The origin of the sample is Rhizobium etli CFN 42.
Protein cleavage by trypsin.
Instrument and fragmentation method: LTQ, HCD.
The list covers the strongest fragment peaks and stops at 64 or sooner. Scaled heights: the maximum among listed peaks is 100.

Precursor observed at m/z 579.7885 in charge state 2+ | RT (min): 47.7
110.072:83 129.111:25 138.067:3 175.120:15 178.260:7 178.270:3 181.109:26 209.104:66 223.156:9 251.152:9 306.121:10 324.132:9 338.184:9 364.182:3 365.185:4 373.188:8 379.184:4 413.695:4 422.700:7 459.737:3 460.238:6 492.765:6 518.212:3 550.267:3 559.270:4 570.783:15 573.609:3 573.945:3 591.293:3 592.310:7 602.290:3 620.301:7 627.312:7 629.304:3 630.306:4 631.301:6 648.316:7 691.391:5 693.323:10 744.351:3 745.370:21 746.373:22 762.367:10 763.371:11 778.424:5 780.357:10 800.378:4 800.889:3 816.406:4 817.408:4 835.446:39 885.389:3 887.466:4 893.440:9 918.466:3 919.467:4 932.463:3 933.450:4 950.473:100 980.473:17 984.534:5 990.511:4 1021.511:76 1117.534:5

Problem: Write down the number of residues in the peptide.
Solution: It contains 11 residues.

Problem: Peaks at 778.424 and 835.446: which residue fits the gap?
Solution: The gap is 57.022, which matches glycine (G), residue mass 57.021.

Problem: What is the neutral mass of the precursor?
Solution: 1157.562 Da = 2 × (m/z − 1.00728).

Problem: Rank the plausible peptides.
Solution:
- HADGSVNFGVR | very strong

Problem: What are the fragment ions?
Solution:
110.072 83 imm H
129.111 25 unknown
138.067 3 unknown
175.120 15 y1
178.260 7 unknown
178.270 3 unknown
181.109 26 a2
209.104 66 b2
223.156 9 unknown
251.152 9 unknown
306.121 10 b3-18
324.132 9 b3
338.184 9 unknown
364.182 3 unknown
365.185 4 unknown
373.188 8 unknown
379.184 4 unknown
413.695 4 unknown
422.700 7 unknown
459.737 3 unknown
460.238 6 unknown
492.765 6 unknown
518.212 3 unknown
550.267 3 unknown
559.270 4 unknown
570.783 15 precursor-18^2
573.609 3 unknown
573.945 3 unknown
591.293 3 unknown
592.310 7 unknown
602.290 3 unknown
620.301 7 unknown
627.312 7 unknown
629.304 3 unknown
630.306 4 unknown
631.301 6 unknown
648.316 7 unknown
691.391 5 y6
693.323 10 unknown
744.351 3 unknown
745.370 21 unknown
746.373 22 unknown
762.367 10 unknown
763.371 11 unknown
778.424 5 y7
780.357 10 unknown
800.378 4 unknown
800.889 3 unknown
816.406 4 unknown
817.408 4 unknown
835.446 39 y8
885.389 3 b9
887.466 4 unknown
893.440 9 unknown
918.466 3 unknown
919.467 4 unknown
932.463 3 y9-18
933.450 4 y9-17
950.473 100 y9
980.473 17 unknown
984.534 5 unknown
990.511 4 unknown
1021.511 76 y10
1117.534 5 unknown
Likely co-fragmented peptide: HLMTHHSLSPEEYR [z=3] - b2 251.152, y2 338.184, b5 620.301, y5 693.323, y6 780.357, y7 893.440, y8 980.473, y9 1117.534